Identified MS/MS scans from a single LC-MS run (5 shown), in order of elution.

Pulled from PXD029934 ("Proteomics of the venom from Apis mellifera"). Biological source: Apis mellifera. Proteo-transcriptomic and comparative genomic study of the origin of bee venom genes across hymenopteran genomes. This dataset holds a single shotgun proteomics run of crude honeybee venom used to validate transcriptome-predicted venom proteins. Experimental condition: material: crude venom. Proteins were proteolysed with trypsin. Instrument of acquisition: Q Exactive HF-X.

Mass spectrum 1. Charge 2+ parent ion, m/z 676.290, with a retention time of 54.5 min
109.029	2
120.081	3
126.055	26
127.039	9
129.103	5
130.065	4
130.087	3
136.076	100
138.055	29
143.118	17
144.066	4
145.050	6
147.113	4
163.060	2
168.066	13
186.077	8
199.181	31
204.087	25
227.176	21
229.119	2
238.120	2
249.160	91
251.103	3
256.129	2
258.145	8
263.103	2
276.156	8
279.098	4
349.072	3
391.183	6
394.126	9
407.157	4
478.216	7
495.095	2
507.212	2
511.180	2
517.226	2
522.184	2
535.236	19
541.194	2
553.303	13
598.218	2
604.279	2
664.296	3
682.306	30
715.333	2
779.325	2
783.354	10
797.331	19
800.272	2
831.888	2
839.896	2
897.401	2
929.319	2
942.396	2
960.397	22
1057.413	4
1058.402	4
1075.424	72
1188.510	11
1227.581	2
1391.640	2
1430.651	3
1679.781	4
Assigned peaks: immonium F = 120.081, y1-H2O = 129.103, y1-NH3 = 130.087, immonium Y = 136.076, y1 = 147.113, int ID = 229.119, a2 = 249.160, int DY-CO = 251.103, y2-H2O = 258.145, int DF = 263.103, y2 = 276.156, int DY = 279.098, y3 = 391.183, int DYD = 394.126, int DFGS = 407.157, y4 = 478.216, int IDYD = 507.212, y5-H2O = 517.226, y5 = 535.236, int DYDF = 541.194, y6-H2O = 664.296, y6 = 682.306, y7-H2O = 779.325, y7 = 797.331, y8 = 960.397, y9-H2O = 1057.413, y9 = 1075.424, y10 = 1188.510
Best match: YIDYDFGSDEK, probability 99%
Cleavages seen: 10 of 10

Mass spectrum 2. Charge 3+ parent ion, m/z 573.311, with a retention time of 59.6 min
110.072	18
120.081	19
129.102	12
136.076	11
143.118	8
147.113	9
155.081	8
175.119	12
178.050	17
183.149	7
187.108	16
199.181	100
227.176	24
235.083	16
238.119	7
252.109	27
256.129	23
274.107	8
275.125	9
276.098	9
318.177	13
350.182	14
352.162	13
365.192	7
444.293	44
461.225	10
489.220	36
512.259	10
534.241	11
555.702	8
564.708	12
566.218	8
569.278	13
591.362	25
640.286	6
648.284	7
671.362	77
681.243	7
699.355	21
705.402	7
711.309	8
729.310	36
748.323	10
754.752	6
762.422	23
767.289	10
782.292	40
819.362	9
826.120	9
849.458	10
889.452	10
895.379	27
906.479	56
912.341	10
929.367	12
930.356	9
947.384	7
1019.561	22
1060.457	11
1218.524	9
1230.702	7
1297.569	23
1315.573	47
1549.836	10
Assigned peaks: immonium H = 110.072, immonium F = 120.081, y1 = 175.119, a2 = 187.108, b6++ = 350.182, b3 = 352.162, y4 = 444.293, a4 = 461.225, b4 = 489.220, y5 = 591.362, a6 = 671.362, b6 = 699.355, y6 = 705.402, y7 = 762.422, y8 = 849.458, y9-NH3 = 889.452, y9 = 906.479, y10 = 1019.561
Best match: DVHHPLLGSGNFGVIR, probability 99%
Cleavages seen: 10 of 15

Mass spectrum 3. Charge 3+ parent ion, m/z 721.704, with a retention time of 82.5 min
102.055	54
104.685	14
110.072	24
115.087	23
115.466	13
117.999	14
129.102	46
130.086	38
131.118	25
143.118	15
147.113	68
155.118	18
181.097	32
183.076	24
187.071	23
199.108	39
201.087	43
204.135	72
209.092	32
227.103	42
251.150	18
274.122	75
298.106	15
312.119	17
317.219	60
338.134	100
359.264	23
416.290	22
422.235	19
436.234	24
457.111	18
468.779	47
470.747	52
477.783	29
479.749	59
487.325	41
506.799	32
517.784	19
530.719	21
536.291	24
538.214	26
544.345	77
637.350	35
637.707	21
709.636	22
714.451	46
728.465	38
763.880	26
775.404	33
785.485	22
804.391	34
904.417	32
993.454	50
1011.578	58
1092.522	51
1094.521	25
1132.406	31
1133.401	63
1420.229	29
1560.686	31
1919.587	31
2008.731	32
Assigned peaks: immonium E = 102.055, immonium H = 110.072, y1-H2O = 129.102, y1-NH3 = 130.086, y1 = 147.113, b2 = 274.122, y3 = 359.264, b7++ = 436.234, b8-H2O++ = 470.747, b8++ = 479.749, b9++ = 536.291, b5 = 637.350, y13++ = 763.880, y8 = 993.454, y9 = 1092.522
Best match: LC(cam)IHLPHSLVDEC(cam)TELVK, probability 90%
Cleavages seen: 8 of 17

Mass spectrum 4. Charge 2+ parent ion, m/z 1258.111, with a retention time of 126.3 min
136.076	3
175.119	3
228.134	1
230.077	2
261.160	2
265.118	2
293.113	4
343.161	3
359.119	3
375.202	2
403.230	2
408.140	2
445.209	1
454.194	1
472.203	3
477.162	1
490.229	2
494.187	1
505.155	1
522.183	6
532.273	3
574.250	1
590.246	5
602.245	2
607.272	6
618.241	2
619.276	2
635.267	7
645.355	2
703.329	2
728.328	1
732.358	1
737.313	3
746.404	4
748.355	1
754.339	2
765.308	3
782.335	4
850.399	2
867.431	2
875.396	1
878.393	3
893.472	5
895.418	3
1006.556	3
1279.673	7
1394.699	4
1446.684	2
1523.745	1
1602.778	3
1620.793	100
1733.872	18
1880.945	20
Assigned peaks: immonium Y = 136.076, y1 = 175.119, int NI = 228.134, int DN = 230.077, int IF = 261.160, a2 = 265.118, b2 = 293.113, int DNI = 343.161, int EDN = 359.119, int NIF = 375.202, y3 = 403.230, b3 = 408.140, int EDNI = 472.203, int DNIF = 490.229, a4 = 494.187, b4-NH3 = 505.155, b4 = 522.183, y4 = 532.273, a5 = 607.272, b5-NH3 = 618.241, b5 = 635.267, y5 = 645.355, int PEDC(cam)LL = 728.328, y6 = 746.404, a6 = 754.339, b6-NH3 = 765.308, b6 = 782.335, b7-NH3 = 878.393, y7 = 893.472, b7 = 895.418, y8 = 1006.556, y10 = 1279.673, y11 = 1394.699, y12 = 1523.745, y13-H2O = 1602.778, y13 = 1620.793, y14 = 1733.872, y15 = 1880.945
Best match: YEDNIFLPEDC(cam)LLFTIELDR, probability 99%
Cleavages seen: 16 of 19

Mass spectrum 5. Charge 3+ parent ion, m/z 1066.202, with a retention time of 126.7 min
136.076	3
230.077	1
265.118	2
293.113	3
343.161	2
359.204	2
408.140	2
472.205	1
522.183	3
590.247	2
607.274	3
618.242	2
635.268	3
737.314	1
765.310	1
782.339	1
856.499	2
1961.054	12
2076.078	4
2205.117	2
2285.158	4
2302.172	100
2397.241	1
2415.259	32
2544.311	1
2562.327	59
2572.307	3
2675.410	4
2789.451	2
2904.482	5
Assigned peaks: immonium Y = 136.076, int DN = 230.077, a2 = 265.118, b2 = 293.113, int DNI = 343.161, y3 = 359.204, b3 = 408.140, int EDNI = 472.205, b4 = 522.183, a5 = 607.274, b5-NH3 = 618.242, b5 = 635.268, b6-NH3 = 765.310, b6 = 782.339, y7 = 856.499, y16 = 1961.054, y17 = 2076.078, y18 = 2205.117, y19-NH3 = 2285.158, y19 = 2302.172, y20-H2O = 2397.241, y20 = 2415.259, y21-H2O = 2544.311, y21 = 2562.327, y22 = 2675.410, y23 = 2789.451, y24 = 2904.482
Best match: YEDNIFLPEDC(cam)LLFTIELDRVLESPR, probability 90%
Cleavages seen: 11 of 25